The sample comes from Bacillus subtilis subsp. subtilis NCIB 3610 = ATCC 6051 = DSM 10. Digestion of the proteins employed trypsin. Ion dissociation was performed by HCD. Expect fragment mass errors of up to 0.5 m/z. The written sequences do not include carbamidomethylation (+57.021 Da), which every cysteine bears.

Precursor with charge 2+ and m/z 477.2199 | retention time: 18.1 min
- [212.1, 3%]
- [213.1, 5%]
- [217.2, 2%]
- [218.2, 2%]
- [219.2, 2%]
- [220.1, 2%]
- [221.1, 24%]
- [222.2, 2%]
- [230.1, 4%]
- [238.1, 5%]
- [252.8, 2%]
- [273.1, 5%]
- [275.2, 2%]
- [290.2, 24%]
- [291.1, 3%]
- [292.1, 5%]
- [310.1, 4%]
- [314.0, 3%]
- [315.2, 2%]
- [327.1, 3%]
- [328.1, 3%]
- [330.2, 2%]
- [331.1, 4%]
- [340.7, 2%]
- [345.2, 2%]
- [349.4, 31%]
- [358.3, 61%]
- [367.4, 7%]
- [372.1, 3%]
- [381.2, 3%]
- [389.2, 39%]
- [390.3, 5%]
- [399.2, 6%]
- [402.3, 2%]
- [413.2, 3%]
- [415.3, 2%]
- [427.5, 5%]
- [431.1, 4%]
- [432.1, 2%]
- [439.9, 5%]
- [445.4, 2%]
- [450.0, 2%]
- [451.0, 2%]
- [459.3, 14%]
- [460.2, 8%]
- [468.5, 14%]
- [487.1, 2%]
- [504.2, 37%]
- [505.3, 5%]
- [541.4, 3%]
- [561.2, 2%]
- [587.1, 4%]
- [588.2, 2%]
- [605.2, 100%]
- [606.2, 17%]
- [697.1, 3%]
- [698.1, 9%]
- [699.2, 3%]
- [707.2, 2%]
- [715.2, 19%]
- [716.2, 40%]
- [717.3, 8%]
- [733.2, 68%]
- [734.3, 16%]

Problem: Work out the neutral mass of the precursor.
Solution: A neutral mass of 952.425 Da follows from (m/z − 1.00728) × 2.

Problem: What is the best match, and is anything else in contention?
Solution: GYQTDVDR [99%]

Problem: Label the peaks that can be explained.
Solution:
b2+ 221.1
y2-NH3+ 273.1
y2+ 290.2
b3-H2O+ 331.1
b3+ 349.4
y3+ 389.2
y3+ 13C 390.3
prec-H2O++ 468.5
y4+ 504.2
y4+ 13C 505.3
y5+ 605.2
y5+ 13C 606.2
y6-H2O+ 715.2
y6+ 733.2
y6+ 13C 734.3

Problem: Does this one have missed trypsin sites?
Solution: Zero missed sites.

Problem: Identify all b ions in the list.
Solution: b2 and b3.